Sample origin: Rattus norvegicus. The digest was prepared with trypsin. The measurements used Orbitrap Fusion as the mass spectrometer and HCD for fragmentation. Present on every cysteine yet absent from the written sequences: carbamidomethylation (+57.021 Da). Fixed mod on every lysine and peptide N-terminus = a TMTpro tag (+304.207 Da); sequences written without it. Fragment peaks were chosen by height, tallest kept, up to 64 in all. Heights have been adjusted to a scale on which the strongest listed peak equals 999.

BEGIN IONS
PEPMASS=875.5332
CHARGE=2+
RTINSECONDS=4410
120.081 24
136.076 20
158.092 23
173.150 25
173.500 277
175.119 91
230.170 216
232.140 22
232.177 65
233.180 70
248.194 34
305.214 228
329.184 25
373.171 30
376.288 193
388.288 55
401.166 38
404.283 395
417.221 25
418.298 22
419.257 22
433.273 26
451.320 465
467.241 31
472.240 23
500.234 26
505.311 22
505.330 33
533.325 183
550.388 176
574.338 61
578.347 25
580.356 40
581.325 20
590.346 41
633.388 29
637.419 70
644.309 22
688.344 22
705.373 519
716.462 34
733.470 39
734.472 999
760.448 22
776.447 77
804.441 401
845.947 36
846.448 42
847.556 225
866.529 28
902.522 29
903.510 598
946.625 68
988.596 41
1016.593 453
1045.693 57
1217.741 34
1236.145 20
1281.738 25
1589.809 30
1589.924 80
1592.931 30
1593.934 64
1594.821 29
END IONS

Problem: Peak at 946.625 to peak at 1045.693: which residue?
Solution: The match is valine (V): gap 99.068, residue mass 99.068.

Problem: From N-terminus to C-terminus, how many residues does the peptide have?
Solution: 11 residues.

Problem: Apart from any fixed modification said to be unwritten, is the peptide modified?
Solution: The answer is no.

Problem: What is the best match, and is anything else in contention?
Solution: VEGDVVLPSVK (confident, 99%)

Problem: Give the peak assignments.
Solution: {"tag ion": 305.21, "a1": 376.29, "internal-EGDV": 401.17, "b1": 404.28, "y1": 451.32, "a2": 505.33, "b2": 533.33, "y2": 550.39, "b3": 590.35, "y3": 637.42, "b4": 705.37, "y4-H2O": 716.46, "y4": 734.47, "a5": 776.45, "b5": 804.44, "y5": 847.56, "precursor-H2O^2": 866.53, "b6": 903.51, "y6": 946.63, "a7": 988.60, "b7": 1016.59, "y7": 1045.69, "y9": 1217.74, "b10-H2O": 1281.74}

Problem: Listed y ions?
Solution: y1, y2, y3, y4, y5, y6, y7 and y9.

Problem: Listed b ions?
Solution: b1, b2, b3, b4, b5, b6 and b7.

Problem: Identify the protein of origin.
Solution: AHNAK nucleoprotein 2 (Ahnak2, A0A8I6AAE1), residues 2323 to 2333 (shared; other genes: 1).

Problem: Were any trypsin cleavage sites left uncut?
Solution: The peptide contains none.